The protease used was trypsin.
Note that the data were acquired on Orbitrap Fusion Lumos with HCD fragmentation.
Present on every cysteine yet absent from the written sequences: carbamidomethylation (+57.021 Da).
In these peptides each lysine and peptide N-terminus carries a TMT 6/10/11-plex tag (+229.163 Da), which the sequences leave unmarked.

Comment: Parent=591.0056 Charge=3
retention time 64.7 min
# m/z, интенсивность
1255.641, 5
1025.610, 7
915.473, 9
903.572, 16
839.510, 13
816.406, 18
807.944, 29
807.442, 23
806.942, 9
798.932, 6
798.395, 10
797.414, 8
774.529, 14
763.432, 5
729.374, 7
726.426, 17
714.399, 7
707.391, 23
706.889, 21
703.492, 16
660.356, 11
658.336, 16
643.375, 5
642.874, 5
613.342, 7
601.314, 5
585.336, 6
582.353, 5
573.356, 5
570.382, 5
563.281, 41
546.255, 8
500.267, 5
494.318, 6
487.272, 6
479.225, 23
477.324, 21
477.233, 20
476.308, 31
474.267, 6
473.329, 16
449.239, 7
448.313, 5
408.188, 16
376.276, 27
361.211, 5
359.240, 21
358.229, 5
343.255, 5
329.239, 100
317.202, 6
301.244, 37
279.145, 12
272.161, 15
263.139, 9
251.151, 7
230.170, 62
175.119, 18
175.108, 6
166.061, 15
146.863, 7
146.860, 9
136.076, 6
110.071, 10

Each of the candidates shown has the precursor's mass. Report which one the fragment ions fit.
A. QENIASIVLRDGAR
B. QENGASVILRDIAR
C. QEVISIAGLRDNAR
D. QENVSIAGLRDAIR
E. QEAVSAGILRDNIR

B - QENGASVILRDIAR.

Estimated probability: 99%
Annotated peaks: y1 at 175.119, intact tag at 230.170, b1 at 358.229, y3 at 359.240, y4 at 474.267, b2 at 487.272, p-NH3³⁺ at 585.336, b3 at 601.314, y5-NH3 at 613.342, y12²⁺ at 642.874, y12²⁺+i at 643.375, b4 at 658.336, b11²⁺ at 706.889, y13²⁺ at 707.391, y6-NH3 at 726.426, b5 at 729.374, b12²⁺ at 763.432, b6-H2O at 798.395, b6 at 816.406, y7-NH3 at 839.510, b7 at 915.473, y9-NH3 at 1025.610